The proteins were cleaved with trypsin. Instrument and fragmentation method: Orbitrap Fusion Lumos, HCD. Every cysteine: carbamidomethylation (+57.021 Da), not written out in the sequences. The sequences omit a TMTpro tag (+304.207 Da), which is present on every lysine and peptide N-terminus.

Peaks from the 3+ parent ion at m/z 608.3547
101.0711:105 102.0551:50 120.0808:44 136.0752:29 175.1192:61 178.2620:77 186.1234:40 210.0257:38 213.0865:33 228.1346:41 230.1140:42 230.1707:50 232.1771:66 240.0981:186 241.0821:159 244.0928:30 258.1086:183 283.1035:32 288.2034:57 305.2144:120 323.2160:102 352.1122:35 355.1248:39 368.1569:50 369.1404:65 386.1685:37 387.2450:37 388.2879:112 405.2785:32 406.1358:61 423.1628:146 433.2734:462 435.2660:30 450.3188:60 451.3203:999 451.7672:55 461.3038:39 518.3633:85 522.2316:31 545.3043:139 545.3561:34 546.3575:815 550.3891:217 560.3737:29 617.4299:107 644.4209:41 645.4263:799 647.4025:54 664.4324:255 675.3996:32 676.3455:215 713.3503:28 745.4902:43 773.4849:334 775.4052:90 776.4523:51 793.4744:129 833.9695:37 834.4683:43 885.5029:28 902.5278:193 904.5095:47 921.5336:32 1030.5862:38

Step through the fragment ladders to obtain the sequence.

The precursor is at m/z 608.3547, its charge is 3+, and its neutral mass is 1822.042 Da.

The y-ion series, read from the C-terminus, with a start of 19.018 (water plus a proton):
y1 451.3203: +432.3025 = K(+304.21)
y2 550.3891: +99.0688 = V
y3 664.4324: +114.0433 = N
y4 793.4744: +129.0420 = E
y5 921.5336: +128.0592 = Q
From the last y ion to the intact peptide (MH+): 901.52 = a gap that this step does not resolve

The b ladder begins at 1.007 (a proton) and is read from the N-terminus:
b1 433.2734: +432.2661 = Q with the terminal +304.21
b2 546.3575: +113.0841 = L/I
b3 645.4263: +99.0688 = V
b4 773.4849: +128.0586 = Q
b5 902.5278: +129.0429 = E
b6 1030.5862: +128.0584 = Q

Spectrum assigned to QLVQEQENVK (calc. 1822.045 Da). The ladders do not distinguish L from I.

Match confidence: very high
Annotated peaks:
451.3203  y_1
546.3575  b_2
645.4263  b_3
433.2734  b_1
773.4849  b_4
664.4324  y_3
550.3891  y_2
902.5278  b_5
240.0981  internal QE-H2O
258.1086  internal QE
793.4744  y_4
305.2144  intact tag
617.4299  a_3
101.0711  Q immonium
518.3633  a_2
647.4025  y_3-NH3
776.4523  y_4-NH3
102.0551  E immonium
368.1569  internal QEQ-H2O
904.5095  y_5-NH3
745.4902  a_4
230.1140  internal QE-CO
228.1346  internal VQ
1030.5862  b_6
386.1685  internal QEQ
921.5336  y_5
405.2785  a_1
244.0928  internal EN
885.5029  b_5-NH3